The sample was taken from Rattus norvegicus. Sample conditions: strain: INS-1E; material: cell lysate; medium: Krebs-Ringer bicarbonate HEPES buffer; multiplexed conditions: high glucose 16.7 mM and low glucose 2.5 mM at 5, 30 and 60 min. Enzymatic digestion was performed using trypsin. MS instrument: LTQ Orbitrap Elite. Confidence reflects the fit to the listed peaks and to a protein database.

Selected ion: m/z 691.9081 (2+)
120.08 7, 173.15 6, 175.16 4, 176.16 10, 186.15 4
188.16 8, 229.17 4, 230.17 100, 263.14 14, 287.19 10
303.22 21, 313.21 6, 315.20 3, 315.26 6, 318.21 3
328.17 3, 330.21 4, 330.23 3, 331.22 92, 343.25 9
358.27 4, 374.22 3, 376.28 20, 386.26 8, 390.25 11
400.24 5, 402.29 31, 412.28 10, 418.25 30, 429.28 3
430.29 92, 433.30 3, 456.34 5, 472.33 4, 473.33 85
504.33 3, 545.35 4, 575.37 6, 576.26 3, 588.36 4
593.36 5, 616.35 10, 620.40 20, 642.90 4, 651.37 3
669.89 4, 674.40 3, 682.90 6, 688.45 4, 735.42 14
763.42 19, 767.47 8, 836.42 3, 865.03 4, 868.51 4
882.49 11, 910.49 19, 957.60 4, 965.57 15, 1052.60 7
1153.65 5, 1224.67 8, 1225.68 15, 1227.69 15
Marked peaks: 376.28 -> y1 +K(tmt), 473.33 -> y2 +P, 620.40 -> y3 +F, 767.47 -> y4 +F, 868.51 -> y5 +T, 965.57 -> y6 +P, 1052.60 -> y7 +S, 331.22 -> b1 +(tmt)-T, 418.25 -> b2 +S, 616.35 -> b4 +PT, 763.42 -> b5 +F, 910.49 -> b6 +F, 358.27 -> y1-H2O, 400.24 -> b2-H2O, 303.22 -> a1, 390.25 -> a2, 588.36 -> a4, 735.42 -> a5, 882.49 -> a6, 682.90 -> precursor-H2O 2+, 120.08 -> imm F, 230.17 -> intact tag
Candidate: (tmt)-TSPTFFPK(tmt) (prob. 99%)
Theoretical neutral mass: 1381.8011 Da
Precursor error: +0.4 ppm
Bond coverage: 7 of 7
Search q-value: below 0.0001
Source protein: Lysosomal alpha-glucosidase (Gaa, Q6P7A9)
Protein positions: 155-162
Precursor neutral mass: 1381.802 Da